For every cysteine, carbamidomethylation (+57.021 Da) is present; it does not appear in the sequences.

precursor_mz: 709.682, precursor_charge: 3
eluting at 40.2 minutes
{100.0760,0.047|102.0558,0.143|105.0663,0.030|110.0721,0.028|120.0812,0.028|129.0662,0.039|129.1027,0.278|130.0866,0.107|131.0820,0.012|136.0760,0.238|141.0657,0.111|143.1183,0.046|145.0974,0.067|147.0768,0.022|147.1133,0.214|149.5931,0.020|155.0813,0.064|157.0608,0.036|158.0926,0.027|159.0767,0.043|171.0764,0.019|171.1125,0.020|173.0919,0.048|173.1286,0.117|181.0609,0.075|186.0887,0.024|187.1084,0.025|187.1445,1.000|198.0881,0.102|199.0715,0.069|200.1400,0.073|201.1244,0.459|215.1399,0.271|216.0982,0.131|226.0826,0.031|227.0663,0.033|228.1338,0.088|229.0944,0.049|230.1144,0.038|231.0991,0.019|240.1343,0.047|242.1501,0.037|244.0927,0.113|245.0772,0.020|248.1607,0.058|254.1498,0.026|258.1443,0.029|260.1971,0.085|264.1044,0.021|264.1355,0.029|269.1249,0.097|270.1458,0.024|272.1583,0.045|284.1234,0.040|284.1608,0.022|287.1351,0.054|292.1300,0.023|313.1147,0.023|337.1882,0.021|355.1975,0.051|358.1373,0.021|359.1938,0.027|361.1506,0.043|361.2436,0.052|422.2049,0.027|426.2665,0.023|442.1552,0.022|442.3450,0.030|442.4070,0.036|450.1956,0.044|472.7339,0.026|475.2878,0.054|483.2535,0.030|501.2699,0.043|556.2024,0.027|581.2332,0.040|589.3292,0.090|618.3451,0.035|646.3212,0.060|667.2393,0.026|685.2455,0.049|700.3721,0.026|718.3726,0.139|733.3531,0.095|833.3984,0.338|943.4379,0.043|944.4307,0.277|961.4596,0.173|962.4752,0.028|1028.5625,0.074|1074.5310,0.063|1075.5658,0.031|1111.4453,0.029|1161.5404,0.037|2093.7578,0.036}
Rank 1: TLGTQYSQSSIQDENNTLK
Posterior probability: 0.99
Modified residues: none | Monoisotopic mass: 2126.0128 Da | Bond coverage: 12 of 18 | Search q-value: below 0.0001 | Measured neutral mass: 2126.024 Da
Ions assigned: {"a_2+": 187.1445, "internal-SI": 201.1244, "y_7+": 833.3984, "y_1-H2O+": 129.1027, "y_8-NH3+": 944.4307, "b_2+": 215.1399, "Y immonium": 136.0760, "y_1+": 147.1133, "y_8+": 961.4596, "E immonium": 102.0558, "y_6+": 718.3726, "internal-SQ": 216.0982, "internal-SI-CO": 173.1286, "internal-QD": 244.0927, "internal-GT-H2O": 141.0657, "y_1-NH3+": 130.0866, "internal-SQ-H2O": 198.0881, "internal-GTQ-H2O": 269.1249, "b_7-H2O+": 733.3531, "y_5+": 589.3292, "y_2+": 260.1971, "y_9+": 1074.5310, "b_6-H2O+": 646.3212, "internal-GTQ": 287.1351, "y_4+": 475.2878, "y_3+": 361.2436, "b_4-H2O+": 355.1975, "internal-NN": 229.0944, "internal-LG-CO": 143.1183, "b_3+": 272.1583, "internal-GTQY": 450.1956, "y_8-H2O+": 943.4379, "internal-GT": 159.0767, "b_5+": 501.2699, "internal-TQ": 230.1144, "internal-IQ": 242.1501, "internal-DE-H2O": 227.0663, "b_5-H2O+": 483.2535, "internal-QY-CO": 264.1355, "b_3-H2O+": 254.1498, "y_6-H2O+": 700.3721, "internal-QY": 292.1300, "internal-ENN": 358.1373, "internal-LG": 171.1125, "internal-DE": 245.0772, "internal-GT-CO": 131.0820}

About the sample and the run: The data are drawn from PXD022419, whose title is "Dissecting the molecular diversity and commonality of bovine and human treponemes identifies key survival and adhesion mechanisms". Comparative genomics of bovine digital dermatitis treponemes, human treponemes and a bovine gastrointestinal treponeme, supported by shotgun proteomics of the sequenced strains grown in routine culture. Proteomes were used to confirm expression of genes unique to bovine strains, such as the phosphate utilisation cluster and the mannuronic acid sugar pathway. The sample was digested using trypsin. Measured on Q Exactive.